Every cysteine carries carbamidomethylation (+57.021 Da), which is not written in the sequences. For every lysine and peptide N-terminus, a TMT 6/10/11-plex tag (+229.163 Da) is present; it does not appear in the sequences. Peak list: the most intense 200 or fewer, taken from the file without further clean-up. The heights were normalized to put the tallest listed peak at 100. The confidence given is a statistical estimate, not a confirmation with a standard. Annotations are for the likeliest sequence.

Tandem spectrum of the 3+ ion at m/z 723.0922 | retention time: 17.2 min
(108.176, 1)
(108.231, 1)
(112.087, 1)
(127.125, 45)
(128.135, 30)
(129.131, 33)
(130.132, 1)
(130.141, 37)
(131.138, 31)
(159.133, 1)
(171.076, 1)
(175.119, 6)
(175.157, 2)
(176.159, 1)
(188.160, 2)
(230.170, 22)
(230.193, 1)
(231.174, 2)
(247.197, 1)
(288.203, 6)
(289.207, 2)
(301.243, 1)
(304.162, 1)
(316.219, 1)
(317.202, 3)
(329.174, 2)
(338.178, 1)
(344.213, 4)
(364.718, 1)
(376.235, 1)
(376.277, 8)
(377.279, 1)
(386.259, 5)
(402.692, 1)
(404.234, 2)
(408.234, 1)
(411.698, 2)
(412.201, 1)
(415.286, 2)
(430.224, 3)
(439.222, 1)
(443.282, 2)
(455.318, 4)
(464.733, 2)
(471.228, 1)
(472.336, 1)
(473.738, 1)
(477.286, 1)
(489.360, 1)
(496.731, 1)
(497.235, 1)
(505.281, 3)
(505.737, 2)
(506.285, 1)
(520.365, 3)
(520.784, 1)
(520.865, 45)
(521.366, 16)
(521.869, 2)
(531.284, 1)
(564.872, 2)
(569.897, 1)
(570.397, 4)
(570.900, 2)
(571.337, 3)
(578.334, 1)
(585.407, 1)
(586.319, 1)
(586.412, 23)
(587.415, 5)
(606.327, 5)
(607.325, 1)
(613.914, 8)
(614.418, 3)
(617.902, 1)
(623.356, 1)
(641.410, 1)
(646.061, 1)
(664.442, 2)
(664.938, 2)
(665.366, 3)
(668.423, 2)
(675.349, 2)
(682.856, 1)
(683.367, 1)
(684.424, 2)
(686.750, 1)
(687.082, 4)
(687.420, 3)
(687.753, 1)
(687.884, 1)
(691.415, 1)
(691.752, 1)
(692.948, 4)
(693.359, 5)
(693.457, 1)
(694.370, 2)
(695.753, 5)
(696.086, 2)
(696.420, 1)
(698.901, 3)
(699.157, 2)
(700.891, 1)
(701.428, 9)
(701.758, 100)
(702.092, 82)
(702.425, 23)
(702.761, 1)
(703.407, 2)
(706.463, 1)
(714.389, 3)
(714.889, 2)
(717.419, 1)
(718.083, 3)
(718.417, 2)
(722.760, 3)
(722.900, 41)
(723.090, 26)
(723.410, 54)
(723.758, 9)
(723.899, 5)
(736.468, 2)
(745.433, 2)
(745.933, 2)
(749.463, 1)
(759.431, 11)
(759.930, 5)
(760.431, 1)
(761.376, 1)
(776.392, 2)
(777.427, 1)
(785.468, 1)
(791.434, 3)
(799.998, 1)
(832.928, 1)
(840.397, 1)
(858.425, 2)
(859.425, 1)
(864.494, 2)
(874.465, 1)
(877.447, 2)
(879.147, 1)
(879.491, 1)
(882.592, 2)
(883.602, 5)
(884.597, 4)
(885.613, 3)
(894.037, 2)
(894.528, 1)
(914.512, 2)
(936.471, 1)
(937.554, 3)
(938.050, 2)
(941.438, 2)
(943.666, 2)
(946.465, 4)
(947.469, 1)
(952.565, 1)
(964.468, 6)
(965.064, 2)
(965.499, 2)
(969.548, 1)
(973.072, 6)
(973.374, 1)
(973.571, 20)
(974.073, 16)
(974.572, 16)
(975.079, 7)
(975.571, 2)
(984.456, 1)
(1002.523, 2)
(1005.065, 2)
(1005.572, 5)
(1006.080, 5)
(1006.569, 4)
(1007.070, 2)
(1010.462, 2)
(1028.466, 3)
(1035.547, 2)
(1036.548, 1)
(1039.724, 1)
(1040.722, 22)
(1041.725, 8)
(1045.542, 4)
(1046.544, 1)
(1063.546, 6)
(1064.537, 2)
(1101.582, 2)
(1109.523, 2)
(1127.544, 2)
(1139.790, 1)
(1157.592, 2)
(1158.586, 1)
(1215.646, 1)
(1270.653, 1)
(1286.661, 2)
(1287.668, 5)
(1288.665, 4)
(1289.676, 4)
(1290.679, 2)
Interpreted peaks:
mz,ion
376.277,y1 +K
489.360,y2 +L
586.412,y3 +P
943.666,y4 +K
472.336,y4++
1040.722,y5 +P
520.865,y5++
1139.790,y6 +V
570.397,y6++
613.914,y7++ +S
664.442,y8++ +T
317.202,b1 +S
404.234,b2 +S
505.281,b3 +T
606.327,b4 +T
693.359,b5 +S
840.397,b6 +M[Oxidation]
941.438,b7 +T
1028.466,b8 +S
1127.544,b9 +V
791.434,b11++ +PK
675.349,b5-H2O
877.447,b7-CH4SO
1010.462,b8-H2O
1063.546,b9-CH4SO
1109.523,b9-H2O
376.235,a2
477.286,a3
578.334,a4
665.366,a5
701.758,prec-CH4SO+++
717.419,prec-NH3+++
723.090,prec+++
230.170,intact tag
127.125,reporter
128.135,reporter
129.131,reporter
130.132,reporter
130.141,reporter
131.138,reporter
231.174,intact tag iso1
377.279,y1 iso1
506.285,b3 iso1
521.366,y5++ iso1
521.869,y5++ iso2
570.900,y6++ iso1
587.415,y3 iso1
607.325,b4 iso1
614.418,y7++ iso1
664.938,y8++ iso1
702.092,prec-CH4SO+++ iso1
702.425,prec-CH4SO+++ iso2
702.761,prec-CH4SO+++ iso3
1041.725,y5 iso1
Best candidate: SSTTSM[Oxidation]TSVPKPLK (firm, 99%)
Chemical formula: C86[13C]12H170N19[15N]3O29S
Precursor mass error: +0.4 ppm
Cleavages seen: 13 of 13
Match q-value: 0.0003
Observed mass: 2166.255 Da
Residues whose order the peaks leave open: none

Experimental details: The analysed material came from Gallus gallus. Sample conditions: strain: specific-pathogen-free chicken; material: bursa of Fabricius; fraction: 5. Protease for the digest: trypsin. Acquisition details: instrument Q Exactive Plus, fragmentation HCD.